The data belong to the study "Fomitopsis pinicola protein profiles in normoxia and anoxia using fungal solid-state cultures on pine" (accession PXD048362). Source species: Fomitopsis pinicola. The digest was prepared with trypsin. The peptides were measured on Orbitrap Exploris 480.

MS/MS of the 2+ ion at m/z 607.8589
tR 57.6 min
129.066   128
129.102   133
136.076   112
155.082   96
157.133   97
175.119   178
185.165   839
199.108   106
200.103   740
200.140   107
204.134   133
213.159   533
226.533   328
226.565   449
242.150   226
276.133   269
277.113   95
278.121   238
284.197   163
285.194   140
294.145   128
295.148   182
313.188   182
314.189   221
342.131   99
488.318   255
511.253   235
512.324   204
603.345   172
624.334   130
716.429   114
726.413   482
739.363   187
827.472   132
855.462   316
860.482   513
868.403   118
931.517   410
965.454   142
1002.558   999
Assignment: LVAAGSLDTIVR
How sure: 99%
Other candidates: -
Formula: C53H95N15O17
Mass error: +0.2 ppm
Explained intensity: 51%
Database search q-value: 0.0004
Observed mass: 1213.703 Da
Order taken from the database: L1-V2, G5-S6, T9-V11
Peak labels:
ion	m/z
AG internal	129.066
y1	175.119
a2	185.165
AAG internal	200.103
b2	213.159
VAA internal	242.150
b3	284.197
y4	488.318
y5	603.345
y6	716.429
y8	860.482
y9	931.517
y10	1002.558
Another precursor seems to contribute: LRLEVDEPEDLGSYGK (3+, m/z 607.31): y2 204.134, y5 511.253, y6 624.334, b6 726.413, y7 739.363, y8 868.403, y9 965.454